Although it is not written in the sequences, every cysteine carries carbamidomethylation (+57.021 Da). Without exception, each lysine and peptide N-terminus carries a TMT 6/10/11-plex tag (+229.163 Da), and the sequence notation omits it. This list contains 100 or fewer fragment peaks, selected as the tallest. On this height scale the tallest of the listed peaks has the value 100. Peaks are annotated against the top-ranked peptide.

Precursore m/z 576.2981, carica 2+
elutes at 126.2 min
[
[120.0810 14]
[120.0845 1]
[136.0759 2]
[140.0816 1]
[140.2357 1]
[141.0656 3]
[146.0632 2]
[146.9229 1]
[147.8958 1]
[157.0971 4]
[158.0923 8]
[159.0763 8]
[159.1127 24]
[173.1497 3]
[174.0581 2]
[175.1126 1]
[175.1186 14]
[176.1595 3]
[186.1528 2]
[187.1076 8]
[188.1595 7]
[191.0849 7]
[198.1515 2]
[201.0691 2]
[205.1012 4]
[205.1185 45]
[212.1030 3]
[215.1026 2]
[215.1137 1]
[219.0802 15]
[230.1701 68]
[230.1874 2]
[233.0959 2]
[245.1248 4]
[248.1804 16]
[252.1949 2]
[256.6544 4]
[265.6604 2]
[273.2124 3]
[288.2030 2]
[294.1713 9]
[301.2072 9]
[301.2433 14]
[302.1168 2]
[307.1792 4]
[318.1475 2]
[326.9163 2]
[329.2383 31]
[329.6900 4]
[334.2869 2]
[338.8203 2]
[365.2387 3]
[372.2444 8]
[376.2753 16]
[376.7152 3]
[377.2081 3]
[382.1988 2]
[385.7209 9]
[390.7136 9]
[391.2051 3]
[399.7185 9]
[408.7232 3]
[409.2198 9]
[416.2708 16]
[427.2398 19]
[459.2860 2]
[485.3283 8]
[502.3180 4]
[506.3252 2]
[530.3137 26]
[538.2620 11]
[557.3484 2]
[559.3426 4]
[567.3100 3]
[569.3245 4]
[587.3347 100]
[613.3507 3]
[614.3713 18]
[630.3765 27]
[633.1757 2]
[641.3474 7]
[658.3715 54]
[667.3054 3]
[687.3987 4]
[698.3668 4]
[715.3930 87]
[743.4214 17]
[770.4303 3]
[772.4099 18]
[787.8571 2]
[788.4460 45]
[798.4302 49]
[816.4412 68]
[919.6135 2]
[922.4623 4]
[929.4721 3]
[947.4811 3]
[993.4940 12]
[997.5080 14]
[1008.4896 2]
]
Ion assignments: 141.0656 (internal GT-H2O), 159.0763 (internal GT), 187.1076 (y2-H2O), 191.0849 (internal MS-CO), 201.0691 (internal MS-H2O), 205.1012 (internal TM-CO), 205.1185 (y2), 219.0802 (internal MS), 230.1701 (intact tag), 233.0959 (internal TM), 301.2433 (a1), 318.1475 (y3-H2O), 329.2383 (b1), 416.2708 (b2), 502.3180 (a3), 530.3137 (b3), 559.3426 (a4), 569.3245 (b4-H2O), 587.3347 (b4), 630.3765 (a5), 641.3474 (b5-NH3), 658.3715 (b5), 687.3987 (a6), 698.3668 (b6-NH3), 715.3930 (b6), 788.4460 (a7), 798.4302 (b7-H2O), 816.4412 (b7), 929.4721 (b8-H2O), 947.4811 (b8)
Match: VSNGAGTMSV
Probability correct: 99%
Competing matches: none
Modified residues: only the fixed ones | Formula: C44[13C]4H83N12[15N]O17S | Precursor mass error: -3.4 ppm | Intensity explained: 65% | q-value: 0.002 | Measured neutral mass: 1150.582 Da | Peptide ends: one end was not made by the enzyme | Order not shown by the fragments: S9-V10

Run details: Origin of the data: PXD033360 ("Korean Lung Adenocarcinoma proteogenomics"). The sample analysed here came from Homo sapiens. Proteins were cut into peptides with trypsin. Peptides were fragmented with HCD and the spectra were recorded on Q Exactive.